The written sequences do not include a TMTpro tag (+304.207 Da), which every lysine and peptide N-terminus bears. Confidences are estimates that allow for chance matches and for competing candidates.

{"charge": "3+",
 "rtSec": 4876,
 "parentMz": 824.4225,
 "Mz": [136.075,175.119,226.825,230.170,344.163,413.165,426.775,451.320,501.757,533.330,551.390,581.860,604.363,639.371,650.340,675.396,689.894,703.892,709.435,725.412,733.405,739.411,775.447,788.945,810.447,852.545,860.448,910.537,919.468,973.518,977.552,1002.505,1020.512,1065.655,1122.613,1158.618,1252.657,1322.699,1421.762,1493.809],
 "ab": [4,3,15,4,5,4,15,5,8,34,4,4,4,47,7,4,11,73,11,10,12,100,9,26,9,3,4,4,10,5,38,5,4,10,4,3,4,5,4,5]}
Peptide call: VYWGYAPNENLSNEELIR [60%]
Ions assigned:
ion	m/z
imm Y	136.075
y1	175.119
b4	810.447
y7	860.448
b5	973.518

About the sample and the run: Protein digestion was performed with trypsin. The instrument used was Orbitrap Fusion Lumos.